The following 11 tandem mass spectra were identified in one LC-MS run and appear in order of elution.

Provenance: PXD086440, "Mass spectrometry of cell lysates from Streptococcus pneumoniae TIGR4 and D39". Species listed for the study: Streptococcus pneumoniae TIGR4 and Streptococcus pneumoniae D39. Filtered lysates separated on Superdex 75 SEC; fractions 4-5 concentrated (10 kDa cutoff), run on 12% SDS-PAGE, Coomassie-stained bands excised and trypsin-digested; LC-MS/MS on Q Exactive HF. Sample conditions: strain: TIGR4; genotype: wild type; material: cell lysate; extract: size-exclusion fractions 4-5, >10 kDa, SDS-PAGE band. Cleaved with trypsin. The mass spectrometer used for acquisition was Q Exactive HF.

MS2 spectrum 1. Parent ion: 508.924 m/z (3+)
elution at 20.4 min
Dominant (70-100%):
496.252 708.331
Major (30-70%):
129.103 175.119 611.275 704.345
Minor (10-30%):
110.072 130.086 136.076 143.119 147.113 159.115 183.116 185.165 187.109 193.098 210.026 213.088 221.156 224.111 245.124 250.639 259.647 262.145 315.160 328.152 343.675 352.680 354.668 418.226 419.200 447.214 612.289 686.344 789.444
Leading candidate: HAHTVTGLPDAYSR - 0.90
PTMs: none; Molecular formula: C66H101N21O21; Species: Streptococcus pneumoniae; Residues the ladder does not order: H1-T4, V5-G7, A11-S13
Assigned peaks:
- imm. H, 110.072
- imm. Y, 136.076
- y1, 175.119
- PD internal, 213.088
- b4^2+, 224.111
- y2-NH3, 245.124
- b6-H2O^2+, 315.160
- b3-H2O, 328.152
- b7-H2O^2+, 343.675
- b7^2+, 352.680
- y6^2+, 354.668
- b4, 447.214
- y4, 496.252
- y5, 611.275
- b7-H2O, 686.344
- b7, 704.345
- y6, 708.331

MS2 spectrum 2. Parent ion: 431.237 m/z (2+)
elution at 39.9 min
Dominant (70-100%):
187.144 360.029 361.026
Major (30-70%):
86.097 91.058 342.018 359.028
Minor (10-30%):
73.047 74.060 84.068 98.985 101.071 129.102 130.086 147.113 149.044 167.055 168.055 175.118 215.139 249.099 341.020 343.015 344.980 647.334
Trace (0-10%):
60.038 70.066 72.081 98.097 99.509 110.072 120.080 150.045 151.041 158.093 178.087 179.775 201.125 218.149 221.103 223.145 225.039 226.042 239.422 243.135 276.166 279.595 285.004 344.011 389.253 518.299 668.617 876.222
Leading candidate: TLEEITR - 0.98
PTMs: none; Molecular formula: C36H64N10O14; Species: Streptococcus pneumoniae; Residues the ladder does not order: T1-L2
Assigned peaks:
- a1, 74.060
- imm. L/I, 86.097
- y1-NH3, 158.093
- y1, 175.118
- a2, 187.144
- b2, 215.139
- y2, 276.166
- y3, 389.253
- y4, 518.299
- y5, 647.334

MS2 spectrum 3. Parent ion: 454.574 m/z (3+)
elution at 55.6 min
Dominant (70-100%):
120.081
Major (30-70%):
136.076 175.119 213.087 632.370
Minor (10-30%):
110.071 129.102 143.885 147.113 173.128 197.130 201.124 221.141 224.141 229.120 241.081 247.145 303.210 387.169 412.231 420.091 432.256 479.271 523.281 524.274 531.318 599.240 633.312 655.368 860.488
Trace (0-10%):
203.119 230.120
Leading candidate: QEFPDLTVEKR - 0.99
PTMs: none; Molecular formula: C60H96N16O20; Species: Streptococcus pneumoniae; Residues the ladder does not order: Q1-F3, D5-L6
Assigned peaks:
- imm. F, 120.081
- TV-CO internal, 173.128
- y1, 175.119
- TV internal, 201.124
- PD internal, 213.087
- b2-NH3, 241.081
- y2, 303.210
- b3-H2O, 387.169
- y3, 432.256
- y8^2+, 479.271
- y4, 531.318
- b5-H2O, 599.240
- y5, 632.370
- y7, 860.488

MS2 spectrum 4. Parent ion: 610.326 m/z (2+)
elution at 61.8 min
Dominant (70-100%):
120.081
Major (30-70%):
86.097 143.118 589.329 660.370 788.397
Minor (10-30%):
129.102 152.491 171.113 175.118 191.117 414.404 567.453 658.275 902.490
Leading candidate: VAFNQAVDSIR - 0.90
PTMs: none; Molecular formula: C53H86N16O17; Species: Streptococcus pneumoniae; Residues the ladder does not order: V1-A2, F3-Q5, V7-I10
Assigned peaks:
- imm. L/I, 86.097
- imm. F, 120.081
- a2, 143.118
- b2, 171.113
- y1, 175.118
- y5, 589.329
- y6, 660.370

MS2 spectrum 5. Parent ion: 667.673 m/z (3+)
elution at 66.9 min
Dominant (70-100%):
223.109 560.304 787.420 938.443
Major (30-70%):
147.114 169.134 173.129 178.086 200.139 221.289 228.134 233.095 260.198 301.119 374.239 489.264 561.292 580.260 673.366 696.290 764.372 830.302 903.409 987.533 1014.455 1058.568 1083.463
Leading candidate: YSSGPNHSLASINLADNLK - 0.90
PTMs: none; Molecular formula: C86H137N25O30; Species: Streptococcus pneumoniae; Residues the ladder does not order: Y1-L9, S11-I12, N13-L14
Assigned peaks:
- y1, 147.114
- IN-CO internal, 200.139
- a2, 223.109
- IN internal, 228.134
- b2-H2O, 233.095
- y2, 260.198
- y3, 374.239
- y4, 489.264
- y5, 560.304
- y7, 787.420
- y9, 987.533
- b10, 1014.455
- y10, 1058.568

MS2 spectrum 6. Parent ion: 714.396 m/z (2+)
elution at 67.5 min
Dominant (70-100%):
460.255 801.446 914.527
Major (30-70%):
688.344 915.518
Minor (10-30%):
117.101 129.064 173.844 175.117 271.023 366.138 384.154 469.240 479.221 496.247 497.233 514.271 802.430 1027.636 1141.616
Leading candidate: GAGTNIIIIDGVER - 0.90
PTMs: none; Molecular formula: C61H106N18O21; Species: Streptococcus pneumoniae; Residues the ladder does not order: G1-A2, G3-I6, I8-D10, G11-E13
Assigned peaks:
- b2, 129.064
- y1, 175.117
- b5-NH3, 384.154
- y4, 460.255
- b6-H2O, 496.247
- b6-NH3, 497.233
- b6, 514.271
- y7, 801.446
- y8, 914.527

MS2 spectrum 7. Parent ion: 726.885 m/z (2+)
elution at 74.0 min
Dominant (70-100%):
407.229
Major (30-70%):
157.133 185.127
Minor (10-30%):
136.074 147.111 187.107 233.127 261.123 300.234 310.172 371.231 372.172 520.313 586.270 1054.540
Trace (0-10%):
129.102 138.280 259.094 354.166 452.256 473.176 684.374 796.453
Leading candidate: LADVEELYLPYK - 0.99
PTMs: none; Molecular formula: C69H105N13O21; Species: Streptococcus pneumoniae; Residues the ladder does not order: L1-A2, D3-V4, L7-Y8
Assigned peaks:
- y1-H2O, 129.102
- imm. Y, 136.074
- y1, 147.111
- a2, 157.133
- b2, 185.127
- PY-CO internal, 233.127
- PY internal, 261.123
- y2, 310.172
- EEL-H2O internal, 354.166
- EEL internal, 372.172
- y3, 407.229
- y4, 520.313
- y6, 796.453
- y8, 1054.540

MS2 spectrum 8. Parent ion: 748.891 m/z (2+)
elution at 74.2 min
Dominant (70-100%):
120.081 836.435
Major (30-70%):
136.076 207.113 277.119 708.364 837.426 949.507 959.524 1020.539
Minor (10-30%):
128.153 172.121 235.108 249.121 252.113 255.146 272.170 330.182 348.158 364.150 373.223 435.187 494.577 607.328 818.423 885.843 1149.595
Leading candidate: LSFEAIQTFSTPR - 0.99
PTMs: none; Molecular formula: C68H105N17O21; Species: Streptococcus pneumoniae; Residues the ladder does not order: L1-F3, F9-S10, P12-R13
Assigned peaks:
- imm. F, 120.081
- SF-CO internal, 207.113
- SF internal, 235.108
- y2-NH3, 255.146
- y2, 272.170
- FE internal, 277.119
- b3-H2O, 330.182
- FEA internal, 348.158
- SFE internal, 364.150
- y3, 373.223
- SFEA internal, 435.187
- y5, 607.328
- y6, 708.364
- y7-H2O, 818.423
- y7, 836.435
- y8, 949.507
- y9, 1020.539
- y10, 1149.595

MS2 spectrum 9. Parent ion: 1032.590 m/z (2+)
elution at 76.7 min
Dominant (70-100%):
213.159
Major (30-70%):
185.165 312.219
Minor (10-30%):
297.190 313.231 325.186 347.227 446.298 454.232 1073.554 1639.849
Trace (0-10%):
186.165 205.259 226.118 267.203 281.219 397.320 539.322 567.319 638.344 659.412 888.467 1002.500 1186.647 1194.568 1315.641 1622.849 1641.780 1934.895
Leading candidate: VIVLPAGVELANNDNVVTVK - 0.90
PTMs: none; Molecular formula: C92H158N24O29; Species: Streptococcus pneumoniae; Residues the ladder does not order: V1-I2, V3-L4, P5-E9, A11-N12, N13-D14, N15-V16, T18-K20
Assigned peaks:
- a2, 185.165
- b2, 213.159
- PAG internal, 226.118
- PAGV internal, 325.186
- y3, 347.227
- y4, 446.298
- PAGVE internal, 454.232
- y6, 659.412
- y8, 888.467
- y10, 1073.554
- y11, 1186.647
- y16-NH3, 1622.849
- y16, 1639.849

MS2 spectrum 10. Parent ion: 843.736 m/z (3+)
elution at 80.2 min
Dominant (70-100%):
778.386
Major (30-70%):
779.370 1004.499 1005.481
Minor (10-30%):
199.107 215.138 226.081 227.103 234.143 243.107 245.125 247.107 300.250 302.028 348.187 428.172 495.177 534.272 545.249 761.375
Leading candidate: AVDDYTLQYTLNQPEPFWNSK - 0.90
PTMs: none; Molecular formula: C116H165N27O37; Species: Streptococcus pneumoniae; Residues the ladder does not order: A1-Q13, P14-E15, P16-F17, S20-K21
Assigned peaks:
- PE-CO internal, 199.107
- TL internal, 215.138
- PE internal, 227.103
- y2, 234.143
- NQ internal, 243.107
- y3, 348.187
- y4, 534.272
- PFWN internal, 545.249
- y6-NH3, 761.375
- y6, 778.386
- y8, 1004.499

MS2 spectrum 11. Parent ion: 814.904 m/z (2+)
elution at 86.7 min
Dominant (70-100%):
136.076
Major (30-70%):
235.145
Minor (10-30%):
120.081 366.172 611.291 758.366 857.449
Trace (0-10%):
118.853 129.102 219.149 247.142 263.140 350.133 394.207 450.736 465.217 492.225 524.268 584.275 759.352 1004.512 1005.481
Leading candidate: VYGGTFFVFSDYVK - 0.90
PTMs: none; Molecular formula: C81H109N15O21; Residues the ladder does not order: V1-Y2, G3-F6, F9-S10, D11-K14
Assigned peaks:
- imm. F, 120.081
- y1-H2O, 129.102
- imm. Y, 136.076
- a2, 235.145
- b2, 263.140
- y4, 524.268
- y6, 758.366
- y7, 857.449
- y8, 1004.512